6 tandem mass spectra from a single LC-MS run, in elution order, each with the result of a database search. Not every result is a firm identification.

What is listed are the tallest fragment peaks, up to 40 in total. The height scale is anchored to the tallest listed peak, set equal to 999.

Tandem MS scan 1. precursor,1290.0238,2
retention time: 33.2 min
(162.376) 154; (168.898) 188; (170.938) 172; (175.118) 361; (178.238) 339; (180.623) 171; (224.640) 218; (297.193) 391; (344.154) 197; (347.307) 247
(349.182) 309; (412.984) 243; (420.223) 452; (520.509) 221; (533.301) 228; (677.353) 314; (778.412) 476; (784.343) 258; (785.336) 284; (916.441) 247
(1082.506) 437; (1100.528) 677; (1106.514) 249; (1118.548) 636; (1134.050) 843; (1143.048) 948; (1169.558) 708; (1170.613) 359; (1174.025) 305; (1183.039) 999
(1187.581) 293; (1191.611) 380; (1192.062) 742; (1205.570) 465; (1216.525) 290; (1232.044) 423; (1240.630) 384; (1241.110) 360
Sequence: S(+79.97)NS(+79.97)TETLSPAKSPSSS(+79.97)TGSIASSR
Est. probability: 0.25
Other possibilities: S(+79.97)NSTETLS(+79.97)PAKSPS(+79.97)SSTGSIASSR 0.10; S(+79.97)NS(+79.97)TETLSPAKSPS(+79.97)SSTGSIASSR 0.10; S(+79.97)NSTET(+79.97)LSPAKSPS(+79.97)SSTGSIASSR 0.10
The fragments leave the site open.
Peak labels (first sequence): y1+ (175.12) | int(PAK) (297.19) | y3+ (349.18) | y4+ (420.22) | y5+ (533.30) | y7+ (677.35) | y8+ (778.41) | y22-H3PO4++ (1100.53) | y12-H3PO4+ (1118.55) | y13-H3PO4+ (1205.57) | y12+ (1216.53)

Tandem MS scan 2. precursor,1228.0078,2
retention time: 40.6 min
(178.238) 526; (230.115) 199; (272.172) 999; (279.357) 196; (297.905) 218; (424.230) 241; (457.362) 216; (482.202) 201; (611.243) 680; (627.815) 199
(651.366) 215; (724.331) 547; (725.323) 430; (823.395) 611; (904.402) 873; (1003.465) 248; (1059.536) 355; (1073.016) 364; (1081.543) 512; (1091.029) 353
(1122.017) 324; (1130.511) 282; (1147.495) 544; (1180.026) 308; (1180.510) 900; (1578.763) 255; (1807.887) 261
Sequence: TDHGAEIVYKS(+79.97)PVVS(+79.97)GDTS(+79.97)PR
Est. probability: 0.45
Other possibilities: TDHGAEIVYKS(+79.97)PVVSGDT(+79.97)S(+79.97)PR 0.20; TDHGAEIVY(+79.97)KS(+79.97)PVVSGDTS(+79.97)PR 0.10
The fragments leave the site open.
Peak labels (first sequence): y2+ (272.17) | b5+ (482.20) | b6+ (611.24) | b7+ (724.33) | b8+ (823.40)

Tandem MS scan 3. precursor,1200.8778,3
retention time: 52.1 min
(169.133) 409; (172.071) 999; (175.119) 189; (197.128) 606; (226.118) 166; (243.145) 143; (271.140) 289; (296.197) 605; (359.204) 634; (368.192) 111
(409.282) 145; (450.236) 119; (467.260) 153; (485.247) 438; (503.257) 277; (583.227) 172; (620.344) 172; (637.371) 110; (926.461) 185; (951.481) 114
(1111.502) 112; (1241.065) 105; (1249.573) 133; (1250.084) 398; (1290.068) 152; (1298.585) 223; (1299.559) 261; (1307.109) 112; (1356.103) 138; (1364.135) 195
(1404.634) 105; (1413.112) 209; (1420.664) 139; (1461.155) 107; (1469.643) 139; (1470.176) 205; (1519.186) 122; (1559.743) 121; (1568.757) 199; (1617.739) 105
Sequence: GNVPVVLNNPYSENEQSPASGKQS(+79.97)PTKNGS(+79.97)PSR with an M+1 precursor
Est. probability: 0.30
Other possibilities: GNVPVVLNNPYSENEQS(+79.97)PASGKQSPTKNGS(+79.97)PSR with an M+1 precursor 0.15; GNVPVVLNNPYSENEQSPASGKQSPT(+79.97)KNGS(+79.97)PSR with an M+1 precursor 0.10; GNVPVVLNNPYSENEQSPAS(+79.97)GKQSPTKNGS(+79.97)PSR with an M+1 precursor 0.05
The fragments leave the site open.
Peak labels (first sequence): b2+ (172.07) | y1+ (175.12) | a3+ (243.15) | b3+ (271.14) | int(VPV) (296.20) | y3+ (359.20) | b4+ (368.19) | int(PVVL) (409.28) | b5-NH3+ (450.24) | b5+ (467.26) | y5-H3PO4+ (485.25) | y5+ (583.23)

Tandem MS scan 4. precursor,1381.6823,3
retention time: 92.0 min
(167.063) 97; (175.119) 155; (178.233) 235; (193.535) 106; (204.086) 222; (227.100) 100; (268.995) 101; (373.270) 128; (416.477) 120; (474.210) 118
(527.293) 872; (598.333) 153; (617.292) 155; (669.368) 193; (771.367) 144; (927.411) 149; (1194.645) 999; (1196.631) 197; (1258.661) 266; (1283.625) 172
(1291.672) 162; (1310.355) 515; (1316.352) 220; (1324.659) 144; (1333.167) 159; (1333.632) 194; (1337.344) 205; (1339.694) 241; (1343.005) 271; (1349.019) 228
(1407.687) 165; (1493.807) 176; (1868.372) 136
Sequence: SS(+79.97)PPRPQPPPPLLGTVSSPSSS(+79.97)PTHLWPSEVIAAPPSAR with an M+1 precursor
Est. probability: 0.15
Other possibilities: SS(+79.97)PPRPQPPPPLLGTVSS(+79.97)PSSSPTHLWPSEVIAAPPSAR with an M+1 precursor 0.10
The fragments leave the site open.
Peak labels (first sequence): y1+ (175.12) | y5+ (527.29) | y6+ (598.33) | y7+ (669.37) | b8+ (927.41) | y12+ (1194.65) | y14+ (1493.81)

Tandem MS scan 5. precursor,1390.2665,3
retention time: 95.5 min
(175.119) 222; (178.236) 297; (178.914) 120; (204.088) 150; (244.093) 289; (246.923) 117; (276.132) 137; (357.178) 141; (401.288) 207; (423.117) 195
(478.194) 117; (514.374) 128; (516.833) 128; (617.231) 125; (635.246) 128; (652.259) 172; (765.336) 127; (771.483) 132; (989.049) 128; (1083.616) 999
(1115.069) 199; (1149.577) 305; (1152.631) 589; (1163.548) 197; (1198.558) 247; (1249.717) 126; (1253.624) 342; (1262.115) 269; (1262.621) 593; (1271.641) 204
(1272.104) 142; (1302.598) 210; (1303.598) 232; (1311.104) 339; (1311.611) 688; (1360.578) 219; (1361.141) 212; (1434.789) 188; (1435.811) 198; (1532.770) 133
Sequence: SSSFQDLYC(+57.02)MMVPES(+79.97)PTSDYTEGPKS(+79.97)PSQQEILLR with an M+1 precursor
Est. probability: 0.80
Other possibilities: none
Peak labels: y1+ (175.12) | b3-H2O+ (244.09) | int(QDL) (357.18) | y3+ (401.29) | int(C(+57.02)MM) (423.12) | int(SFQD) (478.19) | y4+ (514.37) | b6+ (652.26) | b7+ (765.34) | y6+ (771.48) | y9+ (1083.62) | y10-H3PO4+ (1152.63) | y20++ (1163.55) | y23-H3PO4++ (1311.10) | y23-H3PO4++ 13C (1311.61) | y13-H3PO4+ (1434.79) | y13+ (1532.77)

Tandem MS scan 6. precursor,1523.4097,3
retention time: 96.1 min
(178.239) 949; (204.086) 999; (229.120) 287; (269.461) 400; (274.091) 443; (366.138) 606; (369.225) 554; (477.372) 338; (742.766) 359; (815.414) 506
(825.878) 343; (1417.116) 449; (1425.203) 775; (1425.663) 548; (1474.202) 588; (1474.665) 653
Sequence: DIVEAHYRAC(+57.02)LYAGVKITGTNAEVM(+15.99)PAQWEFQIGPC(+57.02)EGIR with an M+2 precursor
Est. probability: 0.30
Other possibilities: none
Peak labels: b2+ (229.12) | b27++ (1474.20) | b12-NH3+ (1474.67)

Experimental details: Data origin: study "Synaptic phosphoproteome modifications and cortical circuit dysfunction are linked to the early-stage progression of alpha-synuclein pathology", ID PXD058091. Species of origin: Mus musculus. The sample: strain: C57; material: sensorimotor cortex homogenate; treatment: monomeric alpha-synuclein (control); time: 3 months post-injection; extract: phosphopeptide enrichment (PolyMAC). The peptides come from proteins digested with trypsin. Spectra were recorded on Orbitrap Fusion Lumos using HCD fragmentation.